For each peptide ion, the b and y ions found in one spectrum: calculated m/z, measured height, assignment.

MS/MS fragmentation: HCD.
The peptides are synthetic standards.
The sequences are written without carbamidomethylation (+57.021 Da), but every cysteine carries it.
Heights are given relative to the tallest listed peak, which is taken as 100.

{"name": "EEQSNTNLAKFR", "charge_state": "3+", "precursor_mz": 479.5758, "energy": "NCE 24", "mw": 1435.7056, "mz": [175.119, 259.092, 261.163, 317.705, 322.187, 374.727, 425.251, 450.282, 482.272, 521.319, 525.788, 589.817, 634.404, 748.446, 849.494], "intensity": [2, 6, 2, 2, 5, 7, 23, 4, 26, 8, 100, 35, 4, 3, 2], "ann": ["y1", "b2", "y4 2+", "y5 2+", "y2", "y6 2+", "y7 2+", "y3", "y8 2+", "y4", "y9 2+", "y10 2+", "y5", "y6", "y7"]}

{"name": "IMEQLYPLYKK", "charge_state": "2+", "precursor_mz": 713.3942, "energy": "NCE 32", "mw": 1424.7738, "mz": [147.113, 245.132, 275.208, 374.174, 438.271, 502.233, 526.811, 551.355, 591.332, 615.317, 648.408, 656.852, 778.380, 811.471, 875.433, 924.555, 1052.614, 1181.656, 1312.697], "intensity": [9, 40, 19, 7, 21, 19, 4, 5, 9, 7, 100, 14, 3, 57, 2, 33, 17, 43, 10], "ann": ["y1", "b2", "y2", "b3", "y3", "b4", "y8 2+", "y4", "y9 2+", "b5", "y5", "y10 2+", "b6", "y6", "b7", "y7", "y8", "y9", "y10"]}

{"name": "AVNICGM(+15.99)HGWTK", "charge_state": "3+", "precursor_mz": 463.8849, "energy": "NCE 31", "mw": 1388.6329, "mz": [147.113, 171.113, 248.160, 285.156, 314.664, 398.240, 416.692, 434.240, 491.261, 496.707, 553.250, 610.271, 628.320, 659.805, 775.356, 832.377, 992.408, 1105.492], "intensity": [31, 82, 30, 23, 1, 2, 13, 10, 32, 100, 52, 85, 26, 7, 7, 47, 93, 2], "ann": ["y1", "b2", "y2", "b3", "y5 2+", "b4", "y7 2+", "y3", "y4", "y8 2+", "y9 2+", "y10 2+", "y5", "y11 2+", "y6", "y7", "y8", "y9"]}

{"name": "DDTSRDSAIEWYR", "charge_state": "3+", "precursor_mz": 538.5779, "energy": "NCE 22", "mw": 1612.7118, "mz": [175.119, 231.061, 262.634, 327.156, 332.109, 338.182, 383.698, 389.154, 419.216, 424.673, 481.215, 524.262, 545.736, 575.242, 598.296, 641.812, 653.304, 690.269, 692.336, 749.850, 766.388, 777.301, 837.425, 848.338, 961.422, 1090.465], "intensity": [8, 16, 4, 6, 3, 12, 22, 4, 2, 16, 9, 59, 8, 1, 1, 18, 100, 1, 62, 2, 26, 7, 3, 88, 20, 6], "ann": ["y1", "b2", "y3 2+", "y4 2+", "b3", "y2", "y5 2+", "b7 2+", "y6 2+", "b8 2+", "b9 2+", "y3", "b10 2+", "b5", "y9 2+", "y10 2+", "y4", "b6", "y11 2+", "y12 2+", "y5", "b7", "y6", "b8", "b9", "b10"]}

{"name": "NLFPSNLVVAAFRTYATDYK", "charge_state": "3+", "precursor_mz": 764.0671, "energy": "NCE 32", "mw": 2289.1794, "mz": [147.113, 228.134, 310.176, 375.203, 425.203, 526.251, 559.287, 597.288, 703.359, 752.893, 809.435, 861.399, 866.457, 909.973, 958.499, 1017.500, 1032.033, 1164.568, 1235.605, 1306.643, 1405.711, 1504.779], "intensity": [7, 45, 33, 45, 4, 4, 3, 3, 5, 7, 5, 1, 4, 12, 100, 3, 31, 2, 5, 8, 9, 4], "ann": ["y1", "b2", "y2", "b3", "y3", "y4", "b5", "y5", "y12 2+", "y13 2+", "y14 2+", "y7", "y15 2+", "y16 2+", "y17 2+", "y8", "y18 2+", "y9", "y10", "y11", "y12", "y13"]}

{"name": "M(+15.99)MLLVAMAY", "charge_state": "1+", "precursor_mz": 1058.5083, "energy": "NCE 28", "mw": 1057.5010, "mz": [253.118, 279.083, 384.159, 392.167, 455.196, 505.251, 554.264, 604.320, 667.348, 675.357, 780.432, 806.397, 877.434], "intensity": [2, 41, 3, 100, 2, 75, 4, 41, 2, 71, 1, 27, 20], "ann": ["y2", "b2", "y3", "b3", "y4", "b4", "y5", "b5", "y6", "b6", "y7", "b7", "b8"]}

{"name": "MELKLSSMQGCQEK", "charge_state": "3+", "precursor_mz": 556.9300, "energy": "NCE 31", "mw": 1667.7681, "mz": [147.113, 261.090, 276.155, 282.626, 311.137, 374.174, 375.166, 395.212, 404.214, 440.686, 460.733, 502.269, 564.245, 615.353, 621.266, 648.308, 702.385, 704.850, 749.325, 769.371, 789.417, 880.365, 920.458, 967.397, 1054.429, 1167.513], "intensity": [13, 40, 8, 3, 3, 8, 5, 2, 7, 4, 2, 4, 11, 6, 100, 18, 5, 29, 39, 17, 21, 7, 8, 7, 15, 12], "ann": ["y1", "b2", "y2", "y4 2+", "y5 2+", "b3", "y6 2+", "b7 2+", "y3", "y7 2+", "b8 2+", "b4", "y4", "b5", "y5", "y11 2+", "b6", "y12 2+", "y6", "y13 2+", "b7", "y7", "b8", "y8", "y9", "y10"]}

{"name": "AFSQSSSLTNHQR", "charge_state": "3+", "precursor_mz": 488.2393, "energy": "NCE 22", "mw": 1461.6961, "mz": [219.113, 306.145, 471.741, 515.257, 579.286, 622.803, 655.327, 696.337, 1029.507], "intensity": [13, 2, 3, 14, 9, 100, 1, 4, 1], "ann": ["b2", "b3", "y8 2+", "y9 2+", "y10 2+", "y11 2+", "y5", "y12 2+", "y9"]}

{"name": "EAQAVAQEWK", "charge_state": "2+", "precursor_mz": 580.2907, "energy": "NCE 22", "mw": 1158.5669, "mz": [147.113, 201.087, 329.146, 333.192, 400.183, 462.235, 480.251, 499.251, 515.769, 570.288, 590.293, 661.330, 698.347, 760.399, 827.389, 831.436, 959.495, 1013.469], "intensity": [7, 5, 13, 11, 12, 9, 22, 12, 3, 4, 17, 100, 1, 38, 2, 40, 8, 2], "ann": ["y1", "b2", "b3", "y2", "b4", "y3", "y8 2+", "b5", "y9 2+", "b6", "y4", "y5", "b7", "y6", "b8", "y7", "y8", "b9"]}

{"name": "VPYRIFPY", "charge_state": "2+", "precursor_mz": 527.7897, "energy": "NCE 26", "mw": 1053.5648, "mz": [197.128, 279.134, 315.192, 388.726, 426.202, 437.253, 478.255, 516.293, 629.377, 695.388, 776.445, 858.451, 955.504], "intensity": [6, 70, 1, 8, 5, 6, 100, 2, 7, 3, 63, 25, 39], "ann": ["b2", "y2", "b5 2+", "b6 2+", "y3", "b7 2+", "y7 2+", "b4", "b5", "y5", "b6", "y6", "y7"]}

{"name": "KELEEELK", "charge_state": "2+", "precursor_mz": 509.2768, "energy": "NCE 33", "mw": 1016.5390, "mz": [147.113, 258.145, 260.197, 371.229, 389.239, 500.271, 518.282, 629.314, 647.325, 758.357, 760.409, 871.441, 889.451], "intensity": [69, 15, 66, 25, 15, 25, 30, 23, 31, 31, 97, 34, 100], "ann": ["y1", "b2", "y2", "b3", "y3", "b4", "y4", "b5", "y5", "b6", "y6", "b7", "y7"]}